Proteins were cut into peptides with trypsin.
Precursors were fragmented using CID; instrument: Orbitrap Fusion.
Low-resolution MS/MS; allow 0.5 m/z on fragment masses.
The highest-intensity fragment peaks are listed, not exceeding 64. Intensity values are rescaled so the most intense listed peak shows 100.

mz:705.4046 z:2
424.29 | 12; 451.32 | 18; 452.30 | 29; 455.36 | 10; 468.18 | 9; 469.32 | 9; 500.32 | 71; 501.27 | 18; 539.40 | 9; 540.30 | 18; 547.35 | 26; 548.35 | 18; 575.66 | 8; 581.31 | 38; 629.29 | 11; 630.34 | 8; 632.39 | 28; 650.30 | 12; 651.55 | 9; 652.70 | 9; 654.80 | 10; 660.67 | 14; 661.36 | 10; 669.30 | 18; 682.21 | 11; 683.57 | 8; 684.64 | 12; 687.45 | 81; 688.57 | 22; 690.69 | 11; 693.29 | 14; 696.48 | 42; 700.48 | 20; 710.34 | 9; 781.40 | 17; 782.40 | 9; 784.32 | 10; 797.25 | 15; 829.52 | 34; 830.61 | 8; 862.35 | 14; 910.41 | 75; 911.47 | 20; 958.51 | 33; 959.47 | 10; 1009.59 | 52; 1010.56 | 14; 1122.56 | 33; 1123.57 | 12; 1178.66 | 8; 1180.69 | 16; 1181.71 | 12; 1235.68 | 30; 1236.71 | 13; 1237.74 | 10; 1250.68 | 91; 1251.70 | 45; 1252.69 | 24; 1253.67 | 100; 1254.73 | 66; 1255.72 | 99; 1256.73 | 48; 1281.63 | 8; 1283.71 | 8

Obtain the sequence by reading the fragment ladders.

The precursor ion (m/z 705.4046, charge 2+) has a neutral mass of 1408.795 Da.

y ladder, read from the C-terminal end, beginning with water plus a proton (19.018):
y ion 500.32: +481.30 = a stretch that the mass alone does not identify
y ion 629.29: +128.97 = E
y ion 700.48: +71.19 = A
y ion 829.52: +129.04 = E
y ion 958.51: +128.99 = E
Delta mass, final y ion to intact peptide (MH+): 451.29 = F with the terminal +304.21

b ladder as read from the N-terminus, with a proton (1.007) as the base:
b1 452.30: +451.29 = F with the terminal +304.21
b2 581.31: +129.01 = E
b3 710.34: +129.03 = E
b4 781.40: +71.06 = A
b5 910.41: +129.01 = E
b6 1009.59: +99.18 = V
b7 1122.56: +112.97 = L/I
b8 1235.68: +113.12 = L/I
Subtract the last b ion from the whole peptide (MH+, less water): 156.11 = R

The matching peptide is [+304.2071]-FEEAEVIIR; 1408.789 Da is its calculated mass. The ladders do not distinguish L from I.

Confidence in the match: 0.99
Matched peaks:
ion	m/z
y4+	500.32
y5+	629.29
y6+	700.48
y7+	829.52
y8+	958.51
b1+	452.30
b2+	581.31
b3+	710.34
b4+	781.40
b5+	910.41
b6+	1009.59
b7+	1122.56
b8+	1235.68
a1+	424.29
precursor-H2O++	696.48
y4+ M+1	501.27
b4+ M+1	782.40
y7+ M+1	830.61
b5+ M+1	911.47
y8+ M+1	959.47
b6+ M+1	1010.56
b7+ M+1	1123.57
b8+ M+1	1236.71